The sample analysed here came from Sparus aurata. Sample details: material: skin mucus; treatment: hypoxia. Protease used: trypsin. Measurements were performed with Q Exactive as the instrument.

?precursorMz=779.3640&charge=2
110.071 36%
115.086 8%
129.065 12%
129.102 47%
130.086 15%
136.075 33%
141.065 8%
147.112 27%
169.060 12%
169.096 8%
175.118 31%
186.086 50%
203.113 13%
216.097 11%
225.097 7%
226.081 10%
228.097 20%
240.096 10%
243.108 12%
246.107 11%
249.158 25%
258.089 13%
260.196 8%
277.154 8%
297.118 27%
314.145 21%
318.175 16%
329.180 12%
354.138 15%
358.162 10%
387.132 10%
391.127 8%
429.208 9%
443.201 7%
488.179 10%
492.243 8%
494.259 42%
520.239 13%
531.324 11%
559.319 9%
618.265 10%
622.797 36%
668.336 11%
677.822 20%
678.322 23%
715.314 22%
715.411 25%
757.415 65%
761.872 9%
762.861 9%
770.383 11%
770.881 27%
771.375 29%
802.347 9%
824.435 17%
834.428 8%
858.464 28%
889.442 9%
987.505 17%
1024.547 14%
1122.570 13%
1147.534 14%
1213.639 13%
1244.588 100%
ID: GQQPC(cam)ETPESAVVR
Probability correct: 90%
Mods: carbamidomethylation on C5
Theoretical neutral mass: 1556.7253 Da
Mass error: -7.6 ppm
Share of listed intensity explained: 45%
Source protein: 2',5'-phosphodiesterase 12 (PDE12, A0A671XWA7)
Protein positions: 95-108
Organism: Sparus aurata
Marked peaks:
1244.59 → y11
757.42 → y7
186.09 → b2
494.26 → y9++
622.80 → y11++
175.12 → y1
858.46 → y8
297.12 → b3-NH3
678.32 → y12-H2O++ iso1
314.15 → b3
677.82 → y12-H2O++
987.51 → y9
1147.53 → y10
258.09 → internal-PC(cam)
169.06 → b2-NH3
531.32 → y5
387.13 → internal-PC(cam)E
488.18 → internal-PC(cam)ET
391.13 → internal-C(cam)ET